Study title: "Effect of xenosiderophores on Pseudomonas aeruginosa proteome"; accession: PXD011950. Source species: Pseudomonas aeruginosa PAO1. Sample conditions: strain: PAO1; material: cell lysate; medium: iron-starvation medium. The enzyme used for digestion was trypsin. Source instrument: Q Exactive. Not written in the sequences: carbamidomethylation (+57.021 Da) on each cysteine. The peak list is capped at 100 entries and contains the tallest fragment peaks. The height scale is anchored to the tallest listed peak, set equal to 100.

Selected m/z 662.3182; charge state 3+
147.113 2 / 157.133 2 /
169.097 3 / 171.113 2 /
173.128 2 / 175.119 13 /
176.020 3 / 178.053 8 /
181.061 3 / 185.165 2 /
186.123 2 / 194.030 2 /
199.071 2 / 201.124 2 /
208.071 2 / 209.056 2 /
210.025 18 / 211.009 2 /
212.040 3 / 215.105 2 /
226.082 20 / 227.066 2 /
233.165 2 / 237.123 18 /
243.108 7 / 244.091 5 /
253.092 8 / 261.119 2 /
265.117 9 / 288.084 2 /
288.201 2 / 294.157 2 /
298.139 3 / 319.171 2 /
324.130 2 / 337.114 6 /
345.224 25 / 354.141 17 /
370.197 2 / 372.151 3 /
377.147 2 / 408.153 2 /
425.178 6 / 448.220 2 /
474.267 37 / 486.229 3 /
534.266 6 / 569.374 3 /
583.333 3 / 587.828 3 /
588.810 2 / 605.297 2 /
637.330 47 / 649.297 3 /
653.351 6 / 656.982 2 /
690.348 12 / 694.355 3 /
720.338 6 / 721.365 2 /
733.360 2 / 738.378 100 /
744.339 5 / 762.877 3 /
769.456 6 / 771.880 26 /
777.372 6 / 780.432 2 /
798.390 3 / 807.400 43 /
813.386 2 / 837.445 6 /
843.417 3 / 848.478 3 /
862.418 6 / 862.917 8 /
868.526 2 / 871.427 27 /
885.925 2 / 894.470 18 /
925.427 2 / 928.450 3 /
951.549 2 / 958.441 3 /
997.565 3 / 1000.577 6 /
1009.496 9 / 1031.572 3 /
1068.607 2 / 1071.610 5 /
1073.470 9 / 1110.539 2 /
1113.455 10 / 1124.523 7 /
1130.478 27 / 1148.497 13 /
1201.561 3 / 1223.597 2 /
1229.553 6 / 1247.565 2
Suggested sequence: ENQAYRVDDGVTYEGLR
Reliability: confident, 99%
Modifications: none
Precursor error: +2.1 ppm
Backbone bonds with an ion: 16 of 16
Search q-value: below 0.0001
Neutral mass: 1983.933 Da
Order taken from the database: none
Annotated peaks:
171.113  int. GL
173.128  int. VT-CO
175.119  y1
201.124  int. VT
215.105  int. VD
226.082  b2-H2O
227.066  b2-NH3
237.123  int. TY-CO
243.108  int. NQ
244.091  b2
265.117  int. TY
288.084  int. DDG
288.201  y2
319.171  y5++
345.224  y3
354.141  b3-H2O
372.151  b3
425.178  b4-H2O
474.267  y4
486.229  int. RVDD
534.266  int. YRVD
637.330  y5
690.348  y12++
738.378  y6
744.339  b6-H2O
762.877  y13-H2O++
771.880  y13++
798.390  y14-H2O++
807.400  y14++
837.445  y7
843.417  b7-H2O
862.418  y15-H2O++
862.917  y15-NH3++
871.427  y15++
894.470  y8
928.450  y16++
958.441  b8-H2O
1009.496  y9
1073.470  b9-H2O
1124.523  y10
1130.478  b10-H2O
1148.497  b10
1223.597  y11
1229.553  b11-H2O
1247.565  b11